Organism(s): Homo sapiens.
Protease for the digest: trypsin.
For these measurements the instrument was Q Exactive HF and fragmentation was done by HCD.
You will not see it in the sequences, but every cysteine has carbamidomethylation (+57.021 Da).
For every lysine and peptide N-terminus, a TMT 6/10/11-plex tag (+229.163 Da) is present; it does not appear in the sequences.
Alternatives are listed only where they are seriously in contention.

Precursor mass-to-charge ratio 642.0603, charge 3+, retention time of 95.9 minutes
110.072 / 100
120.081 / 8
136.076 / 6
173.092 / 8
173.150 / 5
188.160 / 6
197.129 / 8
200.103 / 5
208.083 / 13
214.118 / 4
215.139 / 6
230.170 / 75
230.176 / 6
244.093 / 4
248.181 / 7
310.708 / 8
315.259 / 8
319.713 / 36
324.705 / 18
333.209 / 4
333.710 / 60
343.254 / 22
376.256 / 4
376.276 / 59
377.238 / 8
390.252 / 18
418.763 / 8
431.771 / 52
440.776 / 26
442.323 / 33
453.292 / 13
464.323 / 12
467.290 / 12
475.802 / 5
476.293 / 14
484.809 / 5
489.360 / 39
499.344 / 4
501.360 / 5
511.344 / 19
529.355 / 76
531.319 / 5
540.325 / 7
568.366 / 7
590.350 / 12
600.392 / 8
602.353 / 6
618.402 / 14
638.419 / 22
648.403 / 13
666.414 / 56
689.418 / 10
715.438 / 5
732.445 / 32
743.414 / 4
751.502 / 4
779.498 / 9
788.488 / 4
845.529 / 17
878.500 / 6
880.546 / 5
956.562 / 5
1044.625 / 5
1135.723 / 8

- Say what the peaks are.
  376.28 -> y1+ | 489.36 -> y2+ | 618.40 -> y3+ | 732.45 -> y4+ | 845.53 -> y5+ | 1044.63 -> y7+ | 343.25 -> b1+ | 442.32 -> b2+ | 529.36 -> b3+ | 666.41 -> b4+ | 333.71 -> b4++ | 779.50 -> b5+ | 390.25 -> b5++ | 880.55 -> b6+ | 440.78 -> b6++ | 476.29 -> b7++ | 540.33 -> b8++ | 600.39 -> y3-H2O+ | 956.56 -> y6-NH3+ | 511.34 -> b3-H2O+ | 648.40 -> b4-H2O+ | 324.71 -> b4-H2O++ | 431.77 -> b6-H2O++ | 467.29 -> b7-H2O++ | 531.32 -> b8-H2O++ | 315.26 -> a1+ | 501.36 -> a3+ | 638.42 -> a4+ | 751.50 -> a5+ | 173.09 -> internal-TA | 197.13 -> internal-LT-H2O | 200.10 -> internal-AQ | 215.14 -> internal-LT | 244.09 -> internal-NE | 110.07 -> imm. H | 230.17 -> tag ion

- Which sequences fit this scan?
  LVSHLTAQLNELK
Probability: 0.99

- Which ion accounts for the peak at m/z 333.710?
  m/z 333.710 is identified as b4++, representing the first 4 residues (LVSH), charge 2+.

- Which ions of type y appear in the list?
  y1, y2, y3, y4, y5 and y7.

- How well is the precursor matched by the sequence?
  The computed m/z is 642.0592; the error is therefore +1.7 ppm.